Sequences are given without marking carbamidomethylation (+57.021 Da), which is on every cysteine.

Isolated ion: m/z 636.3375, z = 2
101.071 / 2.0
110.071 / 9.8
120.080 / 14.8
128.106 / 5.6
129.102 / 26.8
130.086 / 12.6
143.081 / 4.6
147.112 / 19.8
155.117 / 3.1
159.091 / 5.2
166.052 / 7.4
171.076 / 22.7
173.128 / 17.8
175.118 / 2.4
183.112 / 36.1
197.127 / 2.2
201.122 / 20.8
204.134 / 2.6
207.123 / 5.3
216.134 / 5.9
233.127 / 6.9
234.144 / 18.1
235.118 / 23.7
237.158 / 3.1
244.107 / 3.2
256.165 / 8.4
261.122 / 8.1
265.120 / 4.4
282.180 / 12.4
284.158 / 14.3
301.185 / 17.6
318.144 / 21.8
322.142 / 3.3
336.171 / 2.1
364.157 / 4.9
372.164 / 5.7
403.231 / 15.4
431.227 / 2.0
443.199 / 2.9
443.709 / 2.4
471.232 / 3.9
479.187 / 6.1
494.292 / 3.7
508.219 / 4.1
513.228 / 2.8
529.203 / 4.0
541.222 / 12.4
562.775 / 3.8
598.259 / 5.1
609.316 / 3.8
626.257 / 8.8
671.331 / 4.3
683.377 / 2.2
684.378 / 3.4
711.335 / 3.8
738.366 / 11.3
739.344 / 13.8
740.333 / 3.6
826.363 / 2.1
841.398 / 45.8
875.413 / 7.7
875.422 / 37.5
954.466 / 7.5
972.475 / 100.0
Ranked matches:
- VTVPHEDFISK 0.99
Modifications: none; Matched intensity: 58%; Bond coverage: 8 of 10; Stretches of unproven order: V1-T2, F8-I9
Identified fragments:
101.071 / 2.0 (?)
110.071 / 9.8 (imm(H))
120.080 / 14.8 (imm(F))
128.106 / 5.6 (?)
129.102 / 26.8 (y1-H2O)
130.086 / 12.6 (y1-NH3)
143.081 / 4.6 (?)
147.112 / 19.8 (y1)
155.117 / 3.1 (?)
159.091 / 5.2 (?)
166.052 / 7.4 (?)
171.076 / 22.7 (?)
173.128 / 17.8 (a2)
175.118 / 2.4 (?)
183.112 / 36.1 (b2-H2O)
197.127 / 2.2 (int VP)
201.122 / 20.8 (b2)
204.134 / 2.6 (?)
207.123 / 5.3 (int PH-CO)
216.134 / 5.9 (y2-H2O)
233.127 / 6.9 (?)
234.144 / 18.1 (y2)
235.118 / 23.7 (int PH)
237.158 / 3.1 (?)
244.107 / 3.2 (?)
256.165 / 8.4 (?)
261.122 / 8.1 (?)
265.120 / 4.4 (?)
282.180 / 12.4 (b3-H2O)
284.158 / 14.3 (?)
301.185 / 17.6 (?)
318.144 / 21.8 (?)
322.142 / 3.3 (?)
336.171 / 2.1 (?)
364.157 / 4.9 (int PHE)
372.164 / 5.7 (?)
403.231 / 15.4 (?)
431.227 / 2.0 (?)
443.199 / 2.9 (?)
443.709 / 2.4 (?)
471.232 / 3.9 (?)
479.187 / 6.1 (int PHED)
494.292 / 3.7 (y4)
508.219 / 4.1 (?)
513.228 / 2.8 (?)
529.203 / 4.0 (int HEDF)
541.222 / 12.4 (?)
562.775 / 3.8 (?)
598.259 / 5.1 (?)
609.316 / 3.8 (y5)
626.257 / 8.8 (int PHEDF)
671.331 / 4.3 (?)
683.377 / 2.2 (?)
684.378 / 3.4 (?)
711.335 / 3.8 (?)
738.366 / 11.3 (y6)
739.344 / 13.8 (?)
740.333 / 3.6 (?)
826.363 / 2.1 (?)
841.398 / 45.8 (?)
875.413 / 7.7 (?)
875.422 / 37.5 (y7)
954.466 / 7.5 (y8-H2O)
972.475 / 100.0 (y8)

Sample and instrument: Digest: trypsin. Run on Q Exactive. These are deconvoluted peaks, so an ion of higher charge, the precursor included, can appear at its 1+ m/z.